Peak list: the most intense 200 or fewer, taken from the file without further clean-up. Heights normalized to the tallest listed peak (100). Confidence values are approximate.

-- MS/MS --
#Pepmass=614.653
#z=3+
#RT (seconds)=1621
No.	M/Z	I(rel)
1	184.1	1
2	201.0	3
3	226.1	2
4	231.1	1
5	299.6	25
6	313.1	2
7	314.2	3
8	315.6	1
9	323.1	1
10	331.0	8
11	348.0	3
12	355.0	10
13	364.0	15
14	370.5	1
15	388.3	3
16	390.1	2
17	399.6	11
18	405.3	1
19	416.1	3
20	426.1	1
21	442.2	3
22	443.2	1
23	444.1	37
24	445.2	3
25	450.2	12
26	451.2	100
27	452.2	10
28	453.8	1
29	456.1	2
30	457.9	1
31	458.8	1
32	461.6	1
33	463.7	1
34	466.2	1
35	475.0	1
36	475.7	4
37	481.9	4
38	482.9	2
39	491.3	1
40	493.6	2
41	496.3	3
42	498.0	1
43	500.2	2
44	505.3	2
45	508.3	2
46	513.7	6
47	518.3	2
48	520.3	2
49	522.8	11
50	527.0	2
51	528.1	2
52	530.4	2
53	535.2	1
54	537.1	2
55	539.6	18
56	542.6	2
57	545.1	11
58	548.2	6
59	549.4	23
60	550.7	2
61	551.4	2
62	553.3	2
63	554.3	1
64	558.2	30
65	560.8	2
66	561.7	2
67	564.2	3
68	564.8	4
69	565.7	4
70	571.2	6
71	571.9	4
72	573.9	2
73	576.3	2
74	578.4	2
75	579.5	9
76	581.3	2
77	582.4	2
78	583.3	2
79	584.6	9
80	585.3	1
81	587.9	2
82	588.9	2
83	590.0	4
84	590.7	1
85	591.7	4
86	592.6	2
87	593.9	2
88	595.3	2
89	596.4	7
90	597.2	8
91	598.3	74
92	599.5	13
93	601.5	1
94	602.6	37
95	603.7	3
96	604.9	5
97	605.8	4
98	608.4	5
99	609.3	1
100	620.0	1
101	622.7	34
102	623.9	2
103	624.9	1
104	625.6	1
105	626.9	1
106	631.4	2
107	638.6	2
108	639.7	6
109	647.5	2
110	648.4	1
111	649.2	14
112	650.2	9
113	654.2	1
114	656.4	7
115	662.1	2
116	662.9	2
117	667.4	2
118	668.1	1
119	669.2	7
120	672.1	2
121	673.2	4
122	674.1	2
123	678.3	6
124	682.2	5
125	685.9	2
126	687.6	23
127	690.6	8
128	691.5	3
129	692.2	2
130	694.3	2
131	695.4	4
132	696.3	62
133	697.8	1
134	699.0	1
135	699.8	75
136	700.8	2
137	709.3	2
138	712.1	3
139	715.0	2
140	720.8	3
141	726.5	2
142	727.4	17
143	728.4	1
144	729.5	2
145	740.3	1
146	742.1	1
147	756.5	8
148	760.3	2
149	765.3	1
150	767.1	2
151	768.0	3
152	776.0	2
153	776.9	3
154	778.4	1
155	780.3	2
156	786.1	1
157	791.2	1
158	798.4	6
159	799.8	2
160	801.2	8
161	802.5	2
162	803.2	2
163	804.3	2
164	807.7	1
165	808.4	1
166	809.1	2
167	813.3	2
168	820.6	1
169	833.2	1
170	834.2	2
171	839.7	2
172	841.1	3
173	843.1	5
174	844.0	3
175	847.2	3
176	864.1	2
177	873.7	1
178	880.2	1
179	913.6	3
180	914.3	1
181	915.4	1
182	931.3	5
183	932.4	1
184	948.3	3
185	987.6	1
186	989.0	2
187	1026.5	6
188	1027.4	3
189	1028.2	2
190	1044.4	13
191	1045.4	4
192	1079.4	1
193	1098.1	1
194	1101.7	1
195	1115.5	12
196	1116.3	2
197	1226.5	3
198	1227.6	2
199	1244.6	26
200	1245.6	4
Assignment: (ac)-SSNLTEEQIAEFK(itraq8) [very strong]
Bond coverage: 10 of 12
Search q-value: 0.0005
Order taken from the database: S1-S2, E7-Q8
Assigned peaks: 451.2 y1, 598.3 y2, 299.6 y2(2+), 727.4 y3, 364.0 y3(2+), 798.4 y4, 399.6 y4(2+), 584.6 y7(2+), 649.2 y8(2+), 699.8 y9(2+), 756.5 y10(2+), 813.3 y11(2+), 331.0 b3, 444.1 b4, 545.1 b5, 931.3 b8, 1044.4 b9, 522.8 b9(2+), 1115.5 b10, 558.2 b10(2+), 1244.6 b11, 622.7 b11(2+), 696.3 b12(2+), 313.1 b3-18, 549.4 b10-18(2+), 1226.5 b11-18, 445.2 b4+i, 452.2 y1+i, 728.4 y3+i, 932.4 b8+i, 1045.4 b9+i, 1116.3 b10+i, 1227.6 b11-18+i, 1245.6 b11+i

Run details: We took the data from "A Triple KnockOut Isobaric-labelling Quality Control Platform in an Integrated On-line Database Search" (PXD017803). The sample is from Saccharomyces cerevisiae. Proteolysis was carried out with trypsin. Fragmentation was carried out by CID. The fragment scans are low resolution (about ±0.5 m/z).